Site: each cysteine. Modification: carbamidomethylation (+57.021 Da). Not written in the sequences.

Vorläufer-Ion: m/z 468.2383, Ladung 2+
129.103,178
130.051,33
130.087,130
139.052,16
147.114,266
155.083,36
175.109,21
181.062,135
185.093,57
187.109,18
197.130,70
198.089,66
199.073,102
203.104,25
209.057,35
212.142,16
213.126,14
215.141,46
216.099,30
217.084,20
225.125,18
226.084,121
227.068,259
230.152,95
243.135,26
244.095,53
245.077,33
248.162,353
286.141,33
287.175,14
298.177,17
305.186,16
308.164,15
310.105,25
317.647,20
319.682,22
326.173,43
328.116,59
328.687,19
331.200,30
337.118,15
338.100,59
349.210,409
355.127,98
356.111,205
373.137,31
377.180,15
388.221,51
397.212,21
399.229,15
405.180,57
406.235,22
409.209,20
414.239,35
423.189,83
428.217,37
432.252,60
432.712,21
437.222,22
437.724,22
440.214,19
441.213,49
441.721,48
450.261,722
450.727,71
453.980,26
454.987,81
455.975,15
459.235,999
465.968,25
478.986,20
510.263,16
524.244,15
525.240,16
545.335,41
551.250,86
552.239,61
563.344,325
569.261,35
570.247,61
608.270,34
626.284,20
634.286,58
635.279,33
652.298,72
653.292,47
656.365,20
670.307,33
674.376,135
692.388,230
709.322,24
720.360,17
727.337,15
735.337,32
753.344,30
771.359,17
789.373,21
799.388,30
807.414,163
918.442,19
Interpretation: QDELTTTK
Est. probability: 99%
Alternatives: none
Molecular formula: C38H66N10O17 | Protein match: Protein phosphatase 1 regulatory subunit 21 (PPP1R21, Q6ZMI0) | Order not shown by the fragments: none
Identified fragments: y1-H2O+ 129.10 | y1-NH3+ 130.09 | y1+ 147.11 | internal TT-CO 175.11 | internal TT-H2O 185.09 | internal LT-H2O 197.13 | internal TT 203.10 | internal LT 215.14 | a2+ 216.10 | internal DE-CO 217.08 | internal EL-H2O 225.13 | b2-H2O+ 226.08 | b2-NH3+ 227.07 | y2-H2O+ 230.15 | internal EL 243.14 | b2+ 244.10 | internal DE 245.08 | y2+ 248.16 | y3-H2O+ 331.20 | y3+ 349.21 | b3-H2O+ 355.13 | b3-NH3+ 356.11 | b3+ 373.14 | y4-H2O+ 432.25 | y4+ 450.26 | p-H2O++ 459.24 | y5-H2O+ 545.34 | y5+ 563.34 | b5-H2O+ 569.26 | b5-NH3+ 570.25 | b6-H2O+ 670.31 | y6-H2O+ 674.38 | y6+ 692.39 | b7-H2O+ 771.36 | b7+ 789.37 | y7+ 807.41

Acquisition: Material from Homo sapiens was analysed. Fragmentation mode: HCD.